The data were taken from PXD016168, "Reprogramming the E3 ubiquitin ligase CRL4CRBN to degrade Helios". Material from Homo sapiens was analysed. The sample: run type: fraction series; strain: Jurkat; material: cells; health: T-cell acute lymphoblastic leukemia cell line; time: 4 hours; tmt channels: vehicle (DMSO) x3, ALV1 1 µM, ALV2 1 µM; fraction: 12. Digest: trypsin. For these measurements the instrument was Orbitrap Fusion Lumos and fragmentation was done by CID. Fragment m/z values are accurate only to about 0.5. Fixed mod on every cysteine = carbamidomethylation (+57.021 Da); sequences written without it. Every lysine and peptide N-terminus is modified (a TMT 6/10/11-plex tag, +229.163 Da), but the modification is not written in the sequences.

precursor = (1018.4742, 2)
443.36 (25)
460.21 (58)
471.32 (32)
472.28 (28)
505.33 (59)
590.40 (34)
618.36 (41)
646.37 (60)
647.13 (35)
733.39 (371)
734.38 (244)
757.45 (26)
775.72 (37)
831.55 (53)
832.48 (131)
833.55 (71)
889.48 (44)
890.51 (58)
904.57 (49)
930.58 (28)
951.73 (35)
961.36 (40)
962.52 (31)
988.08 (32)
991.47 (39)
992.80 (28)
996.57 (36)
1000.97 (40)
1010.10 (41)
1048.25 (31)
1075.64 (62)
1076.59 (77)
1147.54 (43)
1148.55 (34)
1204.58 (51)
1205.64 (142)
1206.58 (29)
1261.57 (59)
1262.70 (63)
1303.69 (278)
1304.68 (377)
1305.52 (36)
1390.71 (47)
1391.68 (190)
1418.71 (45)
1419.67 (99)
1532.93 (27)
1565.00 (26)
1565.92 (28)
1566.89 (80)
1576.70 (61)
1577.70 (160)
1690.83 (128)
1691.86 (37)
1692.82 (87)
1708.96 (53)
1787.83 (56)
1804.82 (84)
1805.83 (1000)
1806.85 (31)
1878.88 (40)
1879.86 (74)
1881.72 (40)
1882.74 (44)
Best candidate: DCIDVGWWEGELN(+0.98)GR
Assignment confidence: 75%
Identified fragments: {"y4-NH3": 443.36, "y4": 460.21, "b2": 505.33, "a3": 590.40, "b3": 618.36, "y6": 646.37, "b4": 733.39, "b5": 832.48, "b5+i": 833.55, "b6": 889.48, "b7": 1075.64, "y9": 1147.54, "y9+i": 1148.55, "y10": 1204.58, "b8": 1261.57, "y11": 1303.69, "b9": 1390.71, "y12": 1418.71, "a10": 1419.67, "b11": 1576.70, "b13-NH3": 1787.83, "b13": 1804.82}